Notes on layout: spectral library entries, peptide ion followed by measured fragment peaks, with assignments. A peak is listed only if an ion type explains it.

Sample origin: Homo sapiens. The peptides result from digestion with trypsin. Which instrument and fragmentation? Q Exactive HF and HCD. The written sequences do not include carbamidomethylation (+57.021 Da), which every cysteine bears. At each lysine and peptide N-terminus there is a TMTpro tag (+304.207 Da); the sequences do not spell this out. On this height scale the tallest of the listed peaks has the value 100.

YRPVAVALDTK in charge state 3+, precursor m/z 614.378
305.214 41 cleaved tag
352.707 17 b3-NH3^2
437.760 14 b5-NH3^2
446.273 14 b5^2
451.321 66 y1
468.280 16 b1
495.807 28 b6^2
531.326 32 b7^2
552.368 100 y2
607.353 47 b2-NH3
624.383 17 b2
645.382 80 b9^2
667.395 49 y3
780.481 21 y4
803.475 17 b4-NH3
851.518 22 y5
874.513 40 b5-NH3
962.614 26 a6
973.577 14 b6-NH3
990.609 13 b6
1033.653 20 a7
1061.646 31 b7
1146.739 27 a8
1174.730 13 b8
1289.755 93 b9
Assignment confidence: 0.99

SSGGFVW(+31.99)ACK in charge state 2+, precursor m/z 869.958
120.081 8 imm. F
305.215 79 cleaved tag
364.252 17 a1
392.247 72 b1
451.285 7 a2
451.320 100 y1
479.279 30 b2
536.300 26 b3
593.323 38 b4
611.352 69 y2
682.389 60 y3
712.396 41 a5
740.391 95 b5
811.466 15 a6
839.462 64 b6
883.432 66 y4-NH3
900.458 64 y4
999.527 25 y5
1029.538 16 a7
1057.530 60 b7
1100.569 8 a8
1128.568 39 b8
1146.594 15 y6
1203.626 14 y7
1260.630 28 y8
1288.594 21 b9
1347.673 25 y9
Assignment confidence: 0.90

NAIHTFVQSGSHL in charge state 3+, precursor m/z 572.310
101.071 2 imm. Q
110.072 100 imm. H
120.081 5 imm. F
197.104 2 SH-CO internal
221.103 2 HT-H2O internal
221.129 3 TF-CO internal
225.099 4 SH internal
239.115 4 HT internal
249.124 3 TF internal
251.151 4 y2-H2O
269.161 14 y2
305.215 4 cleaved tag
356.193 2 y3
369.152 2 SGSH internal
370.723 11 b4^2
412.241 11 b5-H2O^2
413.215 3 y4
419.258 9 b1
421.247 11 b5^2
462.301 6 a2
485.776 6 b6-H2O^2
490.295 33 b2
494.781 4 b6^2
500.247 7 y5
544.316 5 b7^2
575.384 8 a3
603.380 35 b3
610.296 2 y6-H2O
611.279 5 y6-NH3
714.883 2 b11-H2O^2
727.378 3 y7
740.435 2 b4
874.443 4 y8
975.490 3 y9
Assignment confidence: 0.90